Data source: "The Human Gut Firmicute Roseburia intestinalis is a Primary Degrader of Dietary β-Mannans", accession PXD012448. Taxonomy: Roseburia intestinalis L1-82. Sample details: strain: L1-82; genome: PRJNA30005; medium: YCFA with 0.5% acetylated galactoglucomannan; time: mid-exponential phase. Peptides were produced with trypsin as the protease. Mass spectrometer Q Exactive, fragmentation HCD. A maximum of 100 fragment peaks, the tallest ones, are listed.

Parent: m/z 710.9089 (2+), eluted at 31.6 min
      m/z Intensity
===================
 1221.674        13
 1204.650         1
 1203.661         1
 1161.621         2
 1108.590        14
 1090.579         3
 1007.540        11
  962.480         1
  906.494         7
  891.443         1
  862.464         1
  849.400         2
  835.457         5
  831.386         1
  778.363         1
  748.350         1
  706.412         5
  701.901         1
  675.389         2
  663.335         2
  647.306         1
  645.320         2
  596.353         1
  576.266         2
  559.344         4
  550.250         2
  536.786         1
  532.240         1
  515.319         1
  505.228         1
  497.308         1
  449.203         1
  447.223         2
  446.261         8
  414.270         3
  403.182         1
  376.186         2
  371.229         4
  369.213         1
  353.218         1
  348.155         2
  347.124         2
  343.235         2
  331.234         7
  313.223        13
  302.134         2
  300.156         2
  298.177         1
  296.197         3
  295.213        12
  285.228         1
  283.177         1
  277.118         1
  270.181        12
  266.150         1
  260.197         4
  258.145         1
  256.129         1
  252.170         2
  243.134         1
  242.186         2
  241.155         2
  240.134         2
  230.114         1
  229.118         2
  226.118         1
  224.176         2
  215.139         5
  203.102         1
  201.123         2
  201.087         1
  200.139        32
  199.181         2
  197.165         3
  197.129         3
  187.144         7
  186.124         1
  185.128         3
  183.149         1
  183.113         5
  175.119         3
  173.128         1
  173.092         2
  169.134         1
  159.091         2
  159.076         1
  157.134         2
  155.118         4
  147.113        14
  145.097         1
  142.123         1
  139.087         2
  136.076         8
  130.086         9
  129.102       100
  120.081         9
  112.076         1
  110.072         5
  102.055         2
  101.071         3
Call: AKLTTAEFIDAIK, probability 99%
PTMs: none
Molecular formula: C65H109N15O20
Calculated monoisotopic mass: 1419.7973 Da
Bonds covered: 12 of 12
From protein: Large ribosomal subunit protein bL12 (rplL, C7G6S2)
Protein's organism: Roseburia intestinalis
Precursor neutral mass: 1419.803 Da
Assigned peaks: 129.102 = y1-H2O, 200.139 = b2, 1108.590 = y10, 147.113 = y1, 313.223 = b3, 1221.674 = y11, 295.213 = b3-H2O, 1007.540 = y9, 130.086 = y1-NH3, 120.081 = F immonium, 446.261 = y4, 331.234 = y3, 906.494 = y8, 187.144 = internal LT-CO, 215.139 = internal LT, 706.412 = y6, 183.113 = b2-NH3, 835.457 = y7, 260.197 = y2, 559.344 = y5, 1090.579 = b10, 296.197 = b3-NH3, 185.128 = internal AI, 197.129 = internal LT-H2O, 414.270 = b4, 102.055 = E immonium, 675.389 = y12²⁺, 201.123 = internal ID-CO, 1161.621 = b11, 343.235 = internal KLT, 300.156 = internal IDA, 447.223 = internal FIDA, 229.118 = internal ID, 157.134 = internal AI-CO, 348.155 = internal AEF, 376.186 = internal FID, 302.134 = internal TAE, 173.092 = internal TA, 242.186 = y2-H2O, 403.182 = internal TTAE, 1203.661 = y11-H2O, 701.901 = parent-H2O²⁺, 201.087 = internal AE, 449.203 = internal TAEF, 203.102 = internal TT, 862.464 = b8, 497.308 = b5-H2O, 536.786 = b10-H2O²⁺, 145.097 = internal TA-CO, 285.228 = a3, 1204.650 = y11-NH3, 515.319 = b5, 505.228 = internal EFID, 277.118 = internal EF